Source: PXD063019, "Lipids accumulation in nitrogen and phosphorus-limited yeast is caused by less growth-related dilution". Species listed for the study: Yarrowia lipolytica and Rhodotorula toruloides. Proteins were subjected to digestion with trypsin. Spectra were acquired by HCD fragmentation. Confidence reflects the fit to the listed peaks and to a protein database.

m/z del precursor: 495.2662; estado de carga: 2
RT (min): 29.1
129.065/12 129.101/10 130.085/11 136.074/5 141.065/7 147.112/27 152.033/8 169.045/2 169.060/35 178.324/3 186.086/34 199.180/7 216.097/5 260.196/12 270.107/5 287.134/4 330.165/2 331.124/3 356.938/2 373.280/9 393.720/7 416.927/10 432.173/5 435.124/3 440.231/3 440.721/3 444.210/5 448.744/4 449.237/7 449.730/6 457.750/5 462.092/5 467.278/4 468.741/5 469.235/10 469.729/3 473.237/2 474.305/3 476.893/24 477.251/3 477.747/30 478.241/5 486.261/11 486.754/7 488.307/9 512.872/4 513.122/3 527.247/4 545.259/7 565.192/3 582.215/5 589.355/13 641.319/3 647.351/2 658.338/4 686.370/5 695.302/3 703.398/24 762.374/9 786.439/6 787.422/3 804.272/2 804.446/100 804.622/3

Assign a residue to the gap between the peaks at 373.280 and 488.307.
The gap is 115.027, which matches aspartate (D), residue mass 115.027.

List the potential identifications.
GQTNTDLIK, 0.99

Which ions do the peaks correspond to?
129.101  y1-H2O
130.085  y1-NH3
147.112  y1
169.060  b2-NH3
186.086  b2
216.097  int TN
260.196  y2
270.107  b3-NH3
287.134  b3
330.165  int TDL
331.124  int NTD
373.280  y3
393.720  y7-H2O 2+
432.173  int TNTD
444.210  int NTDL
457.750  y8-H2O 2+
486.261  parent-H2O 2+
486.754  parent-NH3 2+
488.307  y4
589.355  y5
686.370  y6-NH3
703.398  y6
786.439  y7-H2O
787.422  y7-NH3
804.446  y7

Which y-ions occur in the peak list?
y1, y2, y3, y4, y5, y6 and y7.

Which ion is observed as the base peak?
At m/z 804.446 the ion is y7, which denotes the last 7 residues (TNTDLIK), charge 1+.